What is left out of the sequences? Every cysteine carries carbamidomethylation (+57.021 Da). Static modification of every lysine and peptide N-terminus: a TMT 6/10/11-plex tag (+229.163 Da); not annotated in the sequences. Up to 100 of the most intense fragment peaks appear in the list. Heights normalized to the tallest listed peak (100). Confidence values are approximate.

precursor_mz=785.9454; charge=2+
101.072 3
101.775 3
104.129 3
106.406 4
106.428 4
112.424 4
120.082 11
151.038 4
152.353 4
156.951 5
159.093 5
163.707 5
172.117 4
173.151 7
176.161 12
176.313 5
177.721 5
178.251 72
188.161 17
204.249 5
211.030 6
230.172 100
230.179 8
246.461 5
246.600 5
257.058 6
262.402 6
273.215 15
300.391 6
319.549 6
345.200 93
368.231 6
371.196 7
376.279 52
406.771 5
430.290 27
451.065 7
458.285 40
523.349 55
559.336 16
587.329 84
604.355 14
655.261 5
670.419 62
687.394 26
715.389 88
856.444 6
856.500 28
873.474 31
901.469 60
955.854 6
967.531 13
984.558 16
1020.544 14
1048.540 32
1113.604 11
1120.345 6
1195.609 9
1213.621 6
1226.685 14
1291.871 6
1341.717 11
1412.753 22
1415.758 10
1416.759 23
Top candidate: DLEQWFFK [very strong, 99%]
Chemical formula: C71[13C]8H113N13[15N]2O18
Monoisotopic mass: 1569.8597 Da
Error: +10.5 ppm
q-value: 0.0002
Order taken from the database: none
Identified fragments: 376.279 (y1); 523.349 (y2); 670.419 (y3); 856.500 (y4); 984.558 (y5); 1113.604 (y6); 1226.685 (y7); 345.200 (b1); 458.285 (b2); 587.329 (b3); 715.389 (b4); 901.469 (b5); 1048.540 (b6); 1195.609 (b7); 967.531 (y5-NH3); 430.290 (a2); 559.336 (a3); 687.394 (a4); 873.474 (a5); 1020.544 (a6); 371.196 (internal-LEQ); 101.072 (immonium Q); 120.082 (immonium F); 159.093 (immonium W); 230.172 (cleaved tag)

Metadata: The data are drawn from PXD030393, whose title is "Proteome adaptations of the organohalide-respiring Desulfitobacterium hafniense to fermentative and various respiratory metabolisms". Source organism: Desulfitobacterium hafniense DCB-2. The sample: strain: DCB-2; material: cells; extract: OFF-Gel peptide fraction; fraction: 02. Proteins were subjected to digestion with trypsin. Instrument = Orbitrap Fusion Lumos; fragmentation = HCD.